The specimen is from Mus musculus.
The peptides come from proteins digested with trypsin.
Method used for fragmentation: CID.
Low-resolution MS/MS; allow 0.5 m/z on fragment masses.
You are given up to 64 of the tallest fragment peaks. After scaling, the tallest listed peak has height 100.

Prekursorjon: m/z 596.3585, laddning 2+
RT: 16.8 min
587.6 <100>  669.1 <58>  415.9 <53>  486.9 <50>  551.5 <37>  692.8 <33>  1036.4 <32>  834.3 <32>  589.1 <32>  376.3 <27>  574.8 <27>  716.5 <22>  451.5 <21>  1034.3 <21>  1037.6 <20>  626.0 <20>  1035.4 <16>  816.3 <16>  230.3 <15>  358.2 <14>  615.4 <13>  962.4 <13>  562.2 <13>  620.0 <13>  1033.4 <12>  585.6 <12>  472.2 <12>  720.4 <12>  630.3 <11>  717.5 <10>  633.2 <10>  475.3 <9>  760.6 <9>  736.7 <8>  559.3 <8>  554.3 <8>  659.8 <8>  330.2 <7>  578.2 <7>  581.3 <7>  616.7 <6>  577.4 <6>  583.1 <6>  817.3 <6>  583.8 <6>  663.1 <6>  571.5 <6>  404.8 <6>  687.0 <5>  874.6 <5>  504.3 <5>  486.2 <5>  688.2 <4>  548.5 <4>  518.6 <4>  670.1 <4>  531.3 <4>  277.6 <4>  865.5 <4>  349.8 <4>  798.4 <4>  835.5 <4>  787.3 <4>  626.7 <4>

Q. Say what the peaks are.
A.
330.2: a(1)
358.2: b(1) or y(1)-18
376.3: y(1)
472.2: b(2)
475.3: y(2)
531.3: a(3)
559.3: b(3)
562.2: y(3)
587.6: precursor-18^2
630.3: b(4)
633.2: y(4)
720.4: y(5)
798.4: b(6)-18
816.3: b(6)
834.3: y(6)
835.5: y(6) 13C

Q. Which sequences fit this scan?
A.
1. (+229.16)-QNSASVK(+229.16) - 0.99

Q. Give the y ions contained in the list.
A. y1, y2, y3, y4, y5 and y6.